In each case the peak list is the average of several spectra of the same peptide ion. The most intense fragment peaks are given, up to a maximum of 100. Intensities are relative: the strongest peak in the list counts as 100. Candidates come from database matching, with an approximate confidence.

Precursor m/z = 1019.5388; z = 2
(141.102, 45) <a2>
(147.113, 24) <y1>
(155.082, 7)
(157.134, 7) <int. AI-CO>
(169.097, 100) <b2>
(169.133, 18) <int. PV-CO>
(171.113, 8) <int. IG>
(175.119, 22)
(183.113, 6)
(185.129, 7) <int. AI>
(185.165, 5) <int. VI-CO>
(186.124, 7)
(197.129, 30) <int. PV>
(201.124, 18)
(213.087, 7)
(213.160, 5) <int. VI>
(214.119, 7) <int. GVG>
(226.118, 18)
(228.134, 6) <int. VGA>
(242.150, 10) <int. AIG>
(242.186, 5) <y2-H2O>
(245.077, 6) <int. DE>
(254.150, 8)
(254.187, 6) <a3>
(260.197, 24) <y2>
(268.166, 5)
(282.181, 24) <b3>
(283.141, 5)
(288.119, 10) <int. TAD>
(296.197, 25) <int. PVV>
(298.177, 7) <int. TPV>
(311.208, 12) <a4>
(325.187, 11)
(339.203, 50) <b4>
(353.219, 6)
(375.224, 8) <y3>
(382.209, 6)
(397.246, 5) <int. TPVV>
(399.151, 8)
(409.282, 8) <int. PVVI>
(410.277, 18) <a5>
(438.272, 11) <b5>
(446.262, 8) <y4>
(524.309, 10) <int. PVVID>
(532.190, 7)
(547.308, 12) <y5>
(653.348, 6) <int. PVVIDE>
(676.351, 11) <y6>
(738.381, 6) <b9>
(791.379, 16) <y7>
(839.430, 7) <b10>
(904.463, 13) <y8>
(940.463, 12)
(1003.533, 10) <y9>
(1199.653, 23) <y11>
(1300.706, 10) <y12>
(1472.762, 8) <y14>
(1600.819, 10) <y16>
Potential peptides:
- PAIGVGAGN[Deamidated]TPVVIDETADIK (0.99)
Mods: deamidation on N9 | Chemical formula: C89H148N22O32 | Backbone bonds with an ion: 16 of 20 | Species: Escherichia coli | Residues the ladder does not order: P1-A2, G6-A7, G8-N9, P11-V12

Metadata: Material from Escherichia coli was analysed. The technique used to fragment the peptides was HCD.